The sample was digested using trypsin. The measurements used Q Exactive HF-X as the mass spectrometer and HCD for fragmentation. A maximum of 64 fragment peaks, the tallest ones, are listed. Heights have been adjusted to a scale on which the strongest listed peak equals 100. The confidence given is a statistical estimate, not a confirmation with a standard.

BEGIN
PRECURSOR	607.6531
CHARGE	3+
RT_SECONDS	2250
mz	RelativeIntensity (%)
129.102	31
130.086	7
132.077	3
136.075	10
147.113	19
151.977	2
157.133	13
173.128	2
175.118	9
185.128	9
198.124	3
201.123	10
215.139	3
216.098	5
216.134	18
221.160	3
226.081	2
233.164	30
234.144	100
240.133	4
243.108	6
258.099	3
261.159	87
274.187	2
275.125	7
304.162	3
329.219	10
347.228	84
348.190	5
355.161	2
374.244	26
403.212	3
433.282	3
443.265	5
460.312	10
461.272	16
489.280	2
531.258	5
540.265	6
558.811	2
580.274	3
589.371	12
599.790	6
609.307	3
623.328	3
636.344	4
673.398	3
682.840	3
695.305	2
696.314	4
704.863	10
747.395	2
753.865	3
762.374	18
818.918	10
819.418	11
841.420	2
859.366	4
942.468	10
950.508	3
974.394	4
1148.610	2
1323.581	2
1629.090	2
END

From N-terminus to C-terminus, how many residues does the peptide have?
Number of residues: 16.

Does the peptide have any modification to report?
Nope.

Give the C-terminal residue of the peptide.
R, arginine.

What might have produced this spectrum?
ALIDYENSNKALDKAR (firm)

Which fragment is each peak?
imm Y at 136.075, a(2) at 157.133, y(1) at 175.118, b(2) at 185.128, y(4) at 489.280, y(10)(2+) at 558.811, y(11)(2+) at 623.328, y(6) at 673.398, y(12)(2+) at 704.863, y(13)-NH3(2+) at 753.865, y(13)(2+) at 762.374, y(14)(2+) at 818.918, y(14)(2+) isotope at 819.418

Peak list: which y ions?
y1, y4, y6, y10, y11, y12, y13 and y14.

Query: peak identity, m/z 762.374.
m/z 762.374 is identified as y(13)(2+), representing the last 13 residues (DYENSNKALDKAR), charge 2+.